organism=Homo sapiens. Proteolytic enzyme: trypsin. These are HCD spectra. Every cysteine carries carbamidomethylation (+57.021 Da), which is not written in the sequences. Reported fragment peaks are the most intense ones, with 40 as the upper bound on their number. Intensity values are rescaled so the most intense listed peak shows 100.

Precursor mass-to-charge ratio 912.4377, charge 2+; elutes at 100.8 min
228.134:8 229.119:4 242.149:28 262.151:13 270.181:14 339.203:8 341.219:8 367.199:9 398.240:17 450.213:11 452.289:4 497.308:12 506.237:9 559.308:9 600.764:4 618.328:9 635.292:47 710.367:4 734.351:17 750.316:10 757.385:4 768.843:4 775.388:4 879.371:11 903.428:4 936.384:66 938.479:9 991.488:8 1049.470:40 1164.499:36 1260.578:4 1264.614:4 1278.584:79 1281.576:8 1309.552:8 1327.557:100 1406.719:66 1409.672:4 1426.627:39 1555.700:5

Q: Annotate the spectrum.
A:
y2 +SR 262.151
y4 +GM 450.213
y6 +GQ 635.292
y7 +D 750.316
y8 +Q(deam) 879.371
y9 +G 936.384
y10 +L 1049.470
y11 +D 1164.499
y12 +Y 1327.557
y13 +V 1426.627
b3 +GVI 270.181
b4 +Q 398.240
b5 +V 497.308
y12-H2O 1309.552
y14-H2O++ 768.843
b7-H2O 757.385
parent-H2O++ 903.428
internal QV 228.134
internal DL 229.119
internal IQ 242.149
internal VIQ 341.219

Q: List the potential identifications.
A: GVIQVYDLGQ(deam)DGQGMSR
Probability correct: 0.99

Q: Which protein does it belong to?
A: Nuclear pore complex protein Nup155 (NUP155, O75694), residues 298 to 314.

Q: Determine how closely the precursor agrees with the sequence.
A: The deviation from the calculated m/z of 912.4333 is +4.9 ppm.

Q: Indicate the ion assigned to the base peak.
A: m/z 1327.557, ion y12, the last 12 residues (YDLGQDGQGMSR), charge 1+.